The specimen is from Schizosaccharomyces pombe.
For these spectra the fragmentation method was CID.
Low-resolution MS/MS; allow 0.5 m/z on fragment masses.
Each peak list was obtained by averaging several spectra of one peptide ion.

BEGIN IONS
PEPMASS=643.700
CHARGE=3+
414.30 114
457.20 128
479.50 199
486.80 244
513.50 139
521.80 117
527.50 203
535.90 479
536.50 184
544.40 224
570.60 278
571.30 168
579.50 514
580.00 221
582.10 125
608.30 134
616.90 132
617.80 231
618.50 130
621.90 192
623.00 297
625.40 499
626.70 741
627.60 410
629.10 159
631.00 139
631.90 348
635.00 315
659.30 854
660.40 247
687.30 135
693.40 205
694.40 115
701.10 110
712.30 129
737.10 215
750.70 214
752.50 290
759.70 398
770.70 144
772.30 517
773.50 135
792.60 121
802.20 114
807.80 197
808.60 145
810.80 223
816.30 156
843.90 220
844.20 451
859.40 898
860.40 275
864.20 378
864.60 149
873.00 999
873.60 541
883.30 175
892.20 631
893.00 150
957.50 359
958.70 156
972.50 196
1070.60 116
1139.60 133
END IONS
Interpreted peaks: 457.20 -> y3, 479.50 -> b9++, 486.80 -> y8++, 535.90 -> b10++, 579.50 -> b11++, 659.30 -> y5, 660.40 -> y5 isotope, 693.40 -> b13++, 737.10 -> b14++, 759.70 -> y13++, 772.30 -> y6, 859.40 -> y7, 860.40 -> y7 isotope, 873.00 -> y15++, 892.20 -> b16++, 957.50 -> b9, 972.50 -> y8, 1070.60 -> b10, 1139.60 -> b11-H2O
Candidates, best first:
- ALNLPHVVILSLDSFYK (prob. 0.99)
Modified residues: none
Formula: C92H145N21O24
Calculated mass: 1928.0771 Da
Backbone bonds with an ion: 9 of 16
From protein: Uridine kinase (urk1, O74427)
Position in protein: 44-60
Species: Schizosaccharomyces pombe
Order taken from the database: A1-L2, N3-L4, P5-I9, F15-Y16